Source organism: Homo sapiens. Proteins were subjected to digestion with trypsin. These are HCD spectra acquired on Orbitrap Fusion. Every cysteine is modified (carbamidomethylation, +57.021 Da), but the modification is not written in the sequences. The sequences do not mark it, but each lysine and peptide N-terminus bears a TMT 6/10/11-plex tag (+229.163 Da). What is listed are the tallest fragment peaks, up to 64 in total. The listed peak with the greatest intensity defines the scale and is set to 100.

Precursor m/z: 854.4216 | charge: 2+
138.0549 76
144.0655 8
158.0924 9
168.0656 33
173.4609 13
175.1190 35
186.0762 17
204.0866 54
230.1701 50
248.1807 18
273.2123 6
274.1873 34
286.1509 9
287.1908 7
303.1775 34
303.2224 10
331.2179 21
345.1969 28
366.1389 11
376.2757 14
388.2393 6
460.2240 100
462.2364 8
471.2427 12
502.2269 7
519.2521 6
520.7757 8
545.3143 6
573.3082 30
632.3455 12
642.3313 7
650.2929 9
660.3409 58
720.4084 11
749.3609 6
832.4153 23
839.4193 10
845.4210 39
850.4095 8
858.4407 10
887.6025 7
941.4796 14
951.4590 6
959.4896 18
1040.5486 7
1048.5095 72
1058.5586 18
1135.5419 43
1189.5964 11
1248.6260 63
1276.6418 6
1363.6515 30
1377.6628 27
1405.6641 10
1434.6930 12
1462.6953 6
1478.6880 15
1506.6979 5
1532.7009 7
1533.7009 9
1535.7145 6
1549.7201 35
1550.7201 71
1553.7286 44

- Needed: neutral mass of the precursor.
  Mass (neutral) 1706.829 Da, computed as (m/z − 1.00728) × 2.

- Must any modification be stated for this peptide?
  Yes, the peptide bears deamidation on N1.

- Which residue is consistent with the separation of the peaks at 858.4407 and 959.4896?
  It works out to 101.0489, which fits threonine (T) (residue mass 101.0477).

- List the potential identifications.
  1) N[Deamidated]DLSPTTVMSEGAR [0.99]

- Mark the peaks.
  175.1190 y1 | 303.1775 y3 | 519.2521 y5 | 650.2929 y6 | 749.3609 y7 | 850.4095 y8 | 951.4590 y9 | 1048.5095 y10 | 1135.5419 y11 | 1248.6260 y12 | 1363.6515 y13 | 345.1969 b1 | 460.2240 b2 | 573.3082 b3 | 660.3409 b4 | 858.4407 b6 | 959.4896 b7 | 1058.5586 b8 | 1189.5964 b9 | 1405.6641 b11 | 1462.6953 b12 | 158.0924 y1-NH3 | 286.1509 y3-NH3 | 502.2269 y5-NH3 | 642.3313 b4-H2O | 941.4796 b7-H2O | 1040.5486 b8-H2O | 545.3143 a3 | 632.3455 a4 | 1434.6930 a12 | 845.4210 precursor-H2O++ | 230.1701 tag ion

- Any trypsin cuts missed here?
  The peptide contains none.

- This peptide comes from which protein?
  Flavin reductase (NADPH) (BLVRB, P30043), residues 79 to 92.